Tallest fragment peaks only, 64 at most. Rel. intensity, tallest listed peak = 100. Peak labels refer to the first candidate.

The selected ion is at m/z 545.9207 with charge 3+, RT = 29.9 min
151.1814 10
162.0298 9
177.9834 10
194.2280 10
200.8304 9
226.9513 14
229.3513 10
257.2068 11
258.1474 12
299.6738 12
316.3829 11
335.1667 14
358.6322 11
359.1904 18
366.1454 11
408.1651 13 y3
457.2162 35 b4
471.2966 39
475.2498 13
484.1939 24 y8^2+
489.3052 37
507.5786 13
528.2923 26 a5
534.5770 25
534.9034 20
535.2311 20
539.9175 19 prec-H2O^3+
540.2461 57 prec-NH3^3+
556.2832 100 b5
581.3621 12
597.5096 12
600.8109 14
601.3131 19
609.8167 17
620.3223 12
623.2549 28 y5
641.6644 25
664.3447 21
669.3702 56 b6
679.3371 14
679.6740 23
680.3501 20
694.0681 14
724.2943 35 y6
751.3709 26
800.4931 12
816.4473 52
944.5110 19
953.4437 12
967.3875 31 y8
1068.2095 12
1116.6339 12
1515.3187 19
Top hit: RDGQVINETSQHHD, 90%
Modifications: none; Molecular formula: C65H102N24O26; Precursor error: +0.3 ppm; Intensity explained: 38%; Cleavages seen: 6 of 13; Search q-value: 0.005; Protein: Vimentin (VIM, P08670); Protein's organism: Homo sapiens; Residues the ladder does not order: R1-Q4, N7-E8, S10-Q11, H12-D14

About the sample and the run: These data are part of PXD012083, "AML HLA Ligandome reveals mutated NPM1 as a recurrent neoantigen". Sample organism: Homo sapiens. The sample: material: peripheral blood mononuclear cells; clinical group: acute myeloid leukemia; extract: HLA-bound peptides (immunoprecipitation). Data were acquired on peptides that had not been treated with a protease. Fragmentation mode: CID.